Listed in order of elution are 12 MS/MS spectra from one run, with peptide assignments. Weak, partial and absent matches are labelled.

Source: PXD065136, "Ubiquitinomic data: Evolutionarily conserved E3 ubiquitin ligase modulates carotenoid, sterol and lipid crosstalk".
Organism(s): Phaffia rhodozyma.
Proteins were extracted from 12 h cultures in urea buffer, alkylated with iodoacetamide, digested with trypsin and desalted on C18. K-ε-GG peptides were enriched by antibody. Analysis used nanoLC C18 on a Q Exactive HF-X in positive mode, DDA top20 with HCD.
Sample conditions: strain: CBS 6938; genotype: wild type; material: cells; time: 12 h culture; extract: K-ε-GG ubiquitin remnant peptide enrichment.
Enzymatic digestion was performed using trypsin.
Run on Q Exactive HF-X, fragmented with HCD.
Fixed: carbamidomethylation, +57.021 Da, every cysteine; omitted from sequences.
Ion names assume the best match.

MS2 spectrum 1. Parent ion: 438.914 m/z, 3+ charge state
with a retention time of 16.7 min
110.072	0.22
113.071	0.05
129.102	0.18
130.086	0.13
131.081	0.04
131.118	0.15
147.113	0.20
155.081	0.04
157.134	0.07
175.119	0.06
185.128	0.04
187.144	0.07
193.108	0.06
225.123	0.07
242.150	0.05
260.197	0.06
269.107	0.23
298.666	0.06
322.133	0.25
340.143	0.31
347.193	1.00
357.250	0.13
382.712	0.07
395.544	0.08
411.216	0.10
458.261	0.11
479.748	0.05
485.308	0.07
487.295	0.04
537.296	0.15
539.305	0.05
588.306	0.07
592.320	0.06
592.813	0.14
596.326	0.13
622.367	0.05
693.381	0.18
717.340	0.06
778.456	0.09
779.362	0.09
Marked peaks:
  147.113 y1
  260.197 y2
  357.250 y3
  485.308 y5
  622.367 y6
  778.456 y8
  458.261 y9++
  537.296 y11++
  242.150 b2
  479.748 b10++
  129.102 y1-H2O
  130.086 y1-NH3
  592.320 y12-H2O++
  592.813 y12-NH3++
  225.123 b2-NH3
  110.072 immonium H
Match: LQGTHGVHGAPLK
Conf.: very high
Other contenders: none in contention
Modifications: none
Elemental formula: C58H95N19O16
Order not shown by the fragments: L1-Q2, G3-T4, G6-V7, G9-A10

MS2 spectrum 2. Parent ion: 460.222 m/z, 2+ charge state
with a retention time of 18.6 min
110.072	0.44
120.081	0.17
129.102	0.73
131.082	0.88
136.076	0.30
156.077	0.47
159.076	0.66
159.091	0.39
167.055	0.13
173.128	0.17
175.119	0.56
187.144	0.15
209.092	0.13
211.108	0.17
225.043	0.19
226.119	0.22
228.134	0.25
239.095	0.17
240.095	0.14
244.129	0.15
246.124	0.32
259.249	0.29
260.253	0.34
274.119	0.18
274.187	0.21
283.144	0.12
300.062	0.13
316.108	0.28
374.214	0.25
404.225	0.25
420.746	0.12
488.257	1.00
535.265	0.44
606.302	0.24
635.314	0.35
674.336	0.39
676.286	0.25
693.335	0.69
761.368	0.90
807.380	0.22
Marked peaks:
  175.119 y1
  374.214 y3
  488.257 y4
  674.336 y5
  761.368 y6
  159.076 b2
  131.082 a2
  159.091 immonium W
Match: SASWNAQR
Conf.: very high
Other contenders: none in contention
Modifications: none
Elemental formula: C38H58N14O13
Order not shown by the fragments: S1-A2, A6-Q7
Looks chimeric with: LNSAMSAAR [z=2] - b2 228.134, y4 404.225, y5 535.265, y6 606.302, y7 693.335, y8 807.380

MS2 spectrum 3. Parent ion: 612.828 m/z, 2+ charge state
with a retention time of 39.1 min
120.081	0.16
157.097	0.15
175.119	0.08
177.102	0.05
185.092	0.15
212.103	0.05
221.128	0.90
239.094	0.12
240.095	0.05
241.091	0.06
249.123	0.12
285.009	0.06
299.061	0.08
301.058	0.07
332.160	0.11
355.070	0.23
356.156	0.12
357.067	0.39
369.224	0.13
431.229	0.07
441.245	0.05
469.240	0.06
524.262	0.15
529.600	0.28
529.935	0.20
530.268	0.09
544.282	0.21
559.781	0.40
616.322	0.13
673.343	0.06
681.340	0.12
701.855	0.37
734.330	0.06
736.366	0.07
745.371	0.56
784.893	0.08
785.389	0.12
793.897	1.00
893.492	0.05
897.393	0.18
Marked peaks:
  175.119 y1
  544.282 y5
  681.340 y6
  893.492 y8
  185.092 b2
  332.160 b3
  431.229 b4
  157.097 a2
  120.081 immonium F
Match: SPFVIHPGTNR
Conf.: very high
Other contenders: none in contention
Modifications: none
Elemental formula: C55H85N17O15
Order not shown by the fragments: S1-P2, P7-N10

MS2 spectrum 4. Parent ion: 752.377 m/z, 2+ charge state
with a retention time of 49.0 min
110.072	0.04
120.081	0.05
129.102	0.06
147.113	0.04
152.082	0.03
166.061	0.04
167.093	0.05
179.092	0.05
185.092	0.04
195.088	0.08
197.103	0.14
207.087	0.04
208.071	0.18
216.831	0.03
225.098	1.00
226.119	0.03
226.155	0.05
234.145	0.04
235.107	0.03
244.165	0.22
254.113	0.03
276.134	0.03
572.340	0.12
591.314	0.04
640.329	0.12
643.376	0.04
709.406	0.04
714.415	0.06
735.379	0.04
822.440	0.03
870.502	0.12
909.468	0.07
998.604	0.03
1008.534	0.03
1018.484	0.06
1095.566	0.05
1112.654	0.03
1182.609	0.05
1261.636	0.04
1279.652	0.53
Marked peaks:
  147.113 y1
  244.165 y2
  822.440 y8
  909.468 y9
  1008.534 y10
  1095.566 y11
  1182.609 y12
  1279.652 y13
  640.329 y13++
  225.098 b2
  129.102 y1-H2O
  226.155 y2-H2O
  1261.636 y13-H2O
  207.087 b2-H2O
  197.103 a2
  185.092 internal PS
  235.107 internal SF
  110.072 immonium H
  120.081 immonium F
Match: SHPSSVSSSFGSLPK
Conf.: very high
Other contenders: none in contention
Modifications: none
Elemental formula: C65H102N18O23
Order not shown by the fragments: S1-H2, S8-L13

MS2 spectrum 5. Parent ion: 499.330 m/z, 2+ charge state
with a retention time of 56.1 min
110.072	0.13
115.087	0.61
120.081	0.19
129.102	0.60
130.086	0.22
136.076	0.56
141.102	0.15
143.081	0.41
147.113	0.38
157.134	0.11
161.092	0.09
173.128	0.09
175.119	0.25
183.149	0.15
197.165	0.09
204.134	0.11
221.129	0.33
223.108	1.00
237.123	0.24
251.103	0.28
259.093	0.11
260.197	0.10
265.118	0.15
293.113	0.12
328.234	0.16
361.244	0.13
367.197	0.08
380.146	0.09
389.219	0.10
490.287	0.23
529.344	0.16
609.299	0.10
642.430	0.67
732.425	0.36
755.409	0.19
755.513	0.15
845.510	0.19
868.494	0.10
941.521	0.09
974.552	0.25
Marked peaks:
  175.119 y1
  529.344 y4
  642.430 y5
  755.513 y6
  328.234 a2
Match: K(+114.04)ILQLLR
Conf.: high
Other contenders: none in contention
Modifications: a diglycine remnant of ubiquitin on K1
Elemental formula: C45H84N14O11
Order not shown by the fragments: Q4-L6

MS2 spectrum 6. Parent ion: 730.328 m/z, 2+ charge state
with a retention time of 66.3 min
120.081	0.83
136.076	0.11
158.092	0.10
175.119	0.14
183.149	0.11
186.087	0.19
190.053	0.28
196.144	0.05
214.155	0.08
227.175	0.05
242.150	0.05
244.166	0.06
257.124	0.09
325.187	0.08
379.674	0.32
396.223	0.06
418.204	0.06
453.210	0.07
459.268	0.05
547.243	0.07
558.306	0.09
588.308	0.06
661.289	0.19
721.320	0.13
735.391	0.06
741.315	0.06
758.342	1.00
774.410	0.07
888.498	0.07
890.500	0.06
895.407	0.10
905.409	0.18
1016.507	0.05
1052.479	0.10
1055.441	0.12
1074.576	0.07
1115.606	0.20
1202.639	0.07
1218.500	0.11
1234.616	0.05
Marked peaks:
  175.119 y1
  459.268 y4
  588.308 y5
  895.407 y7
  1055.441 y8
  1218.500 y9
  242.150 b2
  158.092 y1-NH3
  214.155 a2
  721.320 precursor-H2O++
  120.081 immonium F
  136.076 immonium Y
Match: QLYCCFEANVR
Conf.: very high
Other contenders: none in contention
Modifications: only the fixed ones
Elemental formula: C62H94N18O19S2
Order not shown by the fragments: Q1-L2, C5-F6, A8-V10

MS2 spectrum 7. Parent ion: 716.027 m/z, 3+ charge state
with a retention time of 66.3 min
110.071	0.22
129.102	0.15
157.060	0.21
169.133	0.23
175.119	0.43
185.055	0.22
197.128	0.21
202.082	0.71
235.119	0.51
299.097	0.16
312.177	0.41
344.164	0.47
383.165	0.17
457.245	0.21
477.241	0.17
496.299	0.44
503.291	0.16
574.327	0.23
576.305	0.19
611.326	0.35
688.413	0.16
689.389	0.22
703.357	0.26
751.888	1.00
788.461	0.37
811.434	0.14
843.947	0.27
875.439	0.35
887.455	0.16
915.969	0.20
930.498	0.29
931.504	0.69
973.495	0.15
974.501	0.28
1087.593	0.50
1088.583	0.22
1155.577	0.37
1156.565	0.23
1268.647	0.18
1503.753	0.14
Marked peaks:
  175.119 y1
  496.299 y4
  611.326 y5
  811.434 y7
  1155.577 y10
  1268.647 y11
  703.357 y12++
  751.888 y13++
  843.947 y15++
  887.455 y16++
  915.969 y17++
  202.082 b2
  185.055 b2-NH3
  299.097 b3-NH3
  973.495 b10-H2O
  235.119 internal PH
  110.071 immonium H
Match: SNNGSALPHLSQESIDAHLR
Conf.: very high
Other contenders: none in contention
Modifications: none
Elemental formula: C89H144N30O32
Order not shown by the fragments: S1-N2, A6-L7, S11-E13, S14-I15, A17-L19

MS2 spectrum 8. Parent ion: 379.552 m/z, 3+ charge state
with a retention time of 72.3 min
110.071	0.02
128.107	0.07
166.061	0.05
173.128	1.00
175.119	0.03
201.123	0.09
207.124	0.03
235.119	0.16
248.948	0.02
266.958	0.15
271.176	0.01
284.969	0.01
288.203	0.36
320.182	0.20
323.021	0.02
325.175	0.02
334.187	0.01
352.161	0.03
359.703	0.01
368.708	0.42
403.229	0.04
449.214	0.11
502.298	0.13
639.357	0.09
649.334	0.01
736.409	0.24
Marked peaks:
  175.119 y1
  288.203 y2
  403.229 y3
  502.298 y4
  639.357 y5
  320.182 y5++
  736.409 y6
  368.708 y6++
  201.123 b2
  271.176 y2-NH3
  359.703 y6-H2O++
  173.128 a2
  207.124 internal PH-CO
  235.119 internal PH
  334.187 internal PHV
  352.161 internal HVD
  449.214 internal PHVD
  110.071 immonium H
Match: SISIPHVDLR
Conf.: very high
Other contenders: none in contention
Modifications: none
Elemental formula: C50H85N15O15
Order not shown by the fragments: S1-I2, S3-I4

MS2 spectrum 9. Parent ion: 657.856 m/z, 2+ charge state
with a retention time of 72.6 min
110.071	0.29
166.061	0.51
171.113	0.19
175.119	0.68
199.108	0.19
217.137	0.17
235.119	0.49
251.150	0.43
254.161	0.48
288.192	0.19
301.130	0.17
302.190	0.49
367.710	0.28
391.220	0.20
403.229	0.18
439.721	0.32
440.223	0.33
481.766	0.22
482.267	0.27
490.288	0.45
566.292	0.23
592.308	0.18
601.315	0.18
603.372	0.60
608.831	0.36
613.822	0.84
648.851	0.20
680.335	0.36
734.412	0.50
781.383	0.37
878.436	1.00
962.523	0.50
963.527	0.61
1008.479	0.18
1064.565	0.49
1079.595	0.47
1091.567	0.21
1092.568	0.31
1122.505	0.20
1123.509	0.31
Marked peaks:
  1064.565 y10
  601.315 y11++
  251.150 b2
  592.308 y11-H2O++
  603.372 b6-H2O
  302.190 b6-H2O++
  648.851 precursor-H2O++
  110.071 immonium H
Match: IHSALVDVFGEK
Conf.: low
Other contenders: none in contention
Looks chimeric with: RPHVIMLDEPTNYLDR [z=3] - y1 175.119, b2 254.161, b3 391.220, y3 403.229, b4 490.288, y4 566.292, y5 680.335, b6 734.412, y6 781.383, y7 878.436, b8 962.523, b9 1091.567, y9 1122.505

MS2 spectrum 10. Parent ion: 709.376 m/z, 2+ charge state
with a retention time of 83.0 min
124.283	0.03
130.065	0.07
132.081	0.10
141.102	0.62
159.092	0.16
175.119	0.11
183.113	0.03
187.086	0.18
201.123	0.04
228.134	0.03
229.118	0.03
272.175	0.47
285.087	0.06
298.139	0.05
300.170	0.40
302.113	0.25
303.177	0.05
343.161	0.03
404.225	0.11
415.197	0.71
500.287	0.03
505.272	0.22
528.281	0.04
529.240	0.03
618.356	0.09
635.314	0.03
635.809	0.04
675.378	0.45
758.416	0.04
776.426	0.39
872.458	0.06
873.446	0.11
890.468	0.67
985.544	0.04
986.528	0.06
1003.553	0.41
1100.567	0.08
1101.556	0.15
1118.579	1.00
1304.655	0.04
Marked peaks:
  175.119 y1
  303.177 y2
  404.225 y3
  505.272 y4
  618.356 y5
  675.378 y6
  776.426 y7
  890.468 y8
  1003.553 y9
  1118.579 y10
  1304.655 y11
  300.170 b2
  415.197 b3
  528.281 b4
  758.416 y7-H2O
  872.458 y8-H2O
  873.446 y8-NH3
  985.544 y9-H2O
  986.528 y9-NH3
  1100.567 y10-H2O
  1101.556 y10-NH3
  272.175 a2
  500.287 a4
  201.123 internal DL-CO
  228.134 internal LN
  229.118 internal DL
  302.113 internal WD
  343.161 internal DLN
  529.240 internal WDLN
  159.092 immonium W
Match: LWDLNTGLTTQR
Conf.: very high
Other contenders: none in contention
Modifications: none
Elemental formula: C62H100N18O20
Order not shown by the fragments: none

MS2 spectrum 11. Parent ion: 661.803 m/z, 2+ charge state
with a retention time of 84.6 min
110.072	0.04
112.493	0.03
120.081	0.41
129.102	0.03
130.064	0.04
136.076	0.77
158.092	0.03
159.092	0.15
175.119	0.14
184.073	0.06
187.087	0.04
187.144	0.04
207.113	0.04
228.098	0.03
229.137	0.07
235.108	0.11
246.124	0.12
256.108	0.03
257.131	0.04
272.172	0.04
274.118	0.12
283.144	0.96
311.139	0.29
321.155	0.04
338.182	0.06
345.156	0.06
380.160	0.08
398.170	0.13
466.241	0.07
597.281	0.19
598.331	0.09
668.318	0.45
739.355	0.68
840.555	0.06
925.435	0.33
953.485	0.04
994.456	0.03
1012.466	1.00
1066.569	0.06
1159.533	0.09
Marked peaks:
  175.119 y1
  338.182 y2
  466.241 y3
  597.281 y4
  668.318 y5
  739.355 y6
  925.435 y7
  1012.466 y8
  1159.533 y9
  311.139 b2
  398.170 b3
  158.092 y1-NH3
  321.155 y2-NH3
  994.456 y8-H2O
  380.160 b3-H2O
  283.144 a2
  207.113 internal FS-CO
  235.108 internal FS
  246.124 internal SW-CO
  256.108 internal SW-H2O
  274.118 internal SW
  345.156 internal SWA
  120.081 immonium F
  136.076 immonium Y
  159.092 immonium W
Match: YFSWAAMQYR
Conf.: very high
Other contenders: none in contention
Modifications: none
Elemental formula: C63H83N15O15S
Order not shown by the fragments: none

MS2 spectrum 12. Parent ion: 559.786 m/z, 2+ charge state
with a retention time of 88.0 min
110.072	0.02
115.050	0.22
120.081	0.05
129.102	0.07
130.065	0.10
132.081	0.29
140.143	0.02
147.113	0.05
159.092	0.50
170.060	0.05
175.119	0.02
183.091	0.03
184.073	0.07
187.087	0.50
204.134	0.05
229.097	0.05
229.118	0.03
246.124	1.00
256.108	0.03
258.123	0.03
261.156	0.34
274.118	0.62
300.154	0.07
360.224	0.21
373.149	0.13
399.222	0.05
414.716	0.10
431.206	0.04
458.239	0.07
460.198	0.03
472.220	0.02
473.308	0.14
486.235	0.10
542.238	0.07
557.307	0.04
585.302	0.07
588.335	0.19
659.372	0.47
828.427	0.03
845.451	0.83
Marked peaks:
  147.113 y1
  204.134 y2
  261.156 y3
  360.224 y4
  473.308 y5
  588.335 y6
  659.372 y7
  845.451 y8
  274.118 b2
  460.198 b3
  129.102 y1-H2O
  828.427 y8-NH3
  414.716 y8-NH3++
  256.108 b2-H2O
  246.124 a2
  115.050 internal GG
  229.118 internal DL
  258.123 internal WA
  300.154 internal ADL
  373.149 internal WAD
  399.222 internal ADLV
  486.235 internal WADL
  159.092 immonium W
Match: SWWADLVGGK
Conf.: very high
Other contenders: none in contention
Modifications: none
Elemental formula: C53H75N13O14
Order not shown by the fragments: S1-W2